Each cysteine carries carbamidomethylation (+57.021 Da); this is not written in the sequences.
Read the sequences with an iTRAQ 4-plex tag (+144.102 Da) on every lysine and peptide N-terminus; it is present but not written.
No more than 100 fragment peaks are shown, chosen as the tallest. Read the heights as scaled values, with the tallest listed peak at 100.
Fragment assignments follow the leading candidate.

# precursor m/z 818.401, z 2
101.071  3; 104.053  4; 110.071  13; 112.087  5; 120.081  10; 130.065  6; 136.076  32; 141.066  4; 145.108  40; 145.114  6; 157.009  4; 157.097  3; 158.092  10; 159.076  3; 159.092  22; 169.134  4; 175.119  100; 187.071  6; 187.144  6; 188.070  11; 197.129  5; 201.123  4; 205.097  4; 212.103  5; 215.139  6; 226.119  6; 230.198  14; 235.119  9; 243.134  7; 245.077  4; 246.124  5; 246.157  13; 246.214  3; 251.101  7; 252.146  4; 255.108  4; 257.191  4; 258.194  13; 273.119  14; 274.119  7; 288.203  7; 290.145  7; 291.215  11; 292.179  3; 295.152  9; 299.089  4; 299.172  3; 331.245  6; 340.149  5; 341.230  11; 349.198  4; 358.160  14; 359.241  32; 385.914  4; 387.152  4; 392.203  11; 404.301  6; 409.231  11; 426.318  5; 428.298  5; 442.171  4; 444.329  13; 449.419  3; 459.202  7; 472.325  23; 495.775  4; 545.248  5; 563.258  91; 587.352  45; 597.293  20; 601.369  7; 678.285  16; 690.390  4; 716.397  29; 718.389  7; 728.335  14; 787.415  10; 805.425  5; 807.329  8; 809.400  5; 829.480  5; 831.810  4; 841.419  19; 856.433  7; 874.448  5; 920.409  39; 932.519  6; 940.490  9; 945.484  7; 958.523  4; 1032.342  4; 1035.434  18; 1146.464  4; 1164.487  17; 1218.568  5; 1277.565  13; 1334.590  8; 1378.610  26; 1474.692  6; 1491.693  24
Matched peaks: 175.119 = y1 +R | 290.145 = y2 +D | 563.258 = y4 +SW | 678.285 = y5 +D | 807.329 = y6 +E | 920.409 = y7 +L | 1035.434 = y8 +D | 1164.487 = y9 +E | 1277.565 = y10 +L | 1378.610 = y11 +T | 258.194 = b1 +L | 359.241 = b2 +T | 472.325 = b3 +L | 601.369 = b4 +E | 716.397 = b5 +D | 829.480 = b6 +L | 958.523 = b7 +E | 158.092 = y1-NH3 | 273.119 = y2-NH3 | 459.202 = y3-NH3 | 545.248 = y4-H2O | 1146.464 = y9-H2O | 341.230 = b2-H2O | 230.198 = a1 | 331.245 = a2 | 444.329 = a3 | 809.400 = precursor-H2O++ | 187.144 = internal TL-CO | 197.129 = internal TL-H2O | 215.139 = internal TL | 243.134 = internal LE | 245.077 = internal ED | 246.124 = internal SW-CO | 274.119 = internal SW | 340.149 = internal LED-H2O | 358.160 = internal LED | 112.087 = R-NH3 immonium | 159.092 = W immonium | 145.108 = cleaved tag
Peptide matches:
1. LTLEDLEDSWDR	99%
Modifications: only the fixed ones
Chemical formula: C68[13C]3H110N17[15N]O26
Intensity explained: 58%
Bonds covered: 10 of 11
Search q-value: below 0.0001
Species: Mus musculus

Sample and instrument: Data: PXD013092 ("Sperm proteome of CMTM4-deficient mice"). Organism: Mus musculus. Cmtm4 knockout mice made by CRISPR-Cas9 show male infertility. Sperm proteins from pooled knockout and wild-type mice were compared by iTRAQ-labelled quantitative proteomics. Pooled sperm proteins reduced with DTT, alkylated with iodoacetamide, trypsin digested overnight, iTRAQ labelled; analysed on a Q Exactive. Digested with trypsin. Source instrument: Q Exactive.